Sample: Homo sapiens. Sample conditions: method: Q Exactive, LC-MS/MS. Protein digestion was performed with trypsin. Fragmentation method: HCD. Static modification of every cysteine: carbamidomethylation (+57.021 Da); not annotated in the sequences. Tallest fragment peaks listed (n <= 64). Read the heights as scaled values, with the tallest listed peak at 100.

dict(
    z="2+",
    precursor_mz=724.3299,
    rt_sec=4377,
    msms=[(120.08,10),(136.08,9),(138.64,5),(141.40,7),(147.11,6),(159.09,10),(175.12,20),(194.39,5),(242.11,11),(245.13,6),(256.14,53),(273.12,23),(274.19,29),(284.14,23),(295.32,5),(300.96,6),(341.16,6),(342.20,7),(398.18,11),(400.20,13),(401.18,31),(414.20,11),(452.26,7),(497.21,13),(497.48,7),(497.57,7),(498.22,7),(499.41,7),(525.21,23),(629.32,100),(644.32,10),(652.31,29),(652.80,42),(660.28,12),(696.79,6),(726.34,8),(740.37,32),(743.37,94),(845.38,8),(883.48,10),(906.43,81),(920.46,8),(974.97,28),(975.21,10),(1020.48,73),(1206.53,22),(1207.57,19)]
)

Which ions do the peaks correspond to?
175.12	y1 +R
274.19	y2 +V
629.32	y5 +PEE
743.37	y6 +N
906.43	y7 +Y
1020.48	y8 +N
652.31	y10²⁺ +PW
242.11	b3 +SGP
726.34	y6-NH3
525.21	b5-NH3
256.14	int PW-CO
284.14	int PW
341.16	int GPW
398.18	int PWN
136.08	immonium Y
159.09	immonium W
652.80	y10²⁺ iso1

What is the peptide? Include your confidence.
  SGPWNYNPEEVR (0.99)

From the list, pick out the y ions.
y1, y2, y5, y6, y7, y8 and y10.

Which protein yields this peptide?
Type I iodothyronine deiodinase (DIO1, P49895), residues 230 to 241.

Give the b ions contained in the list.
b3.

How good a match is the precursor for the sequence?
Calc. m/z 724.3337, error -5.2 ppm.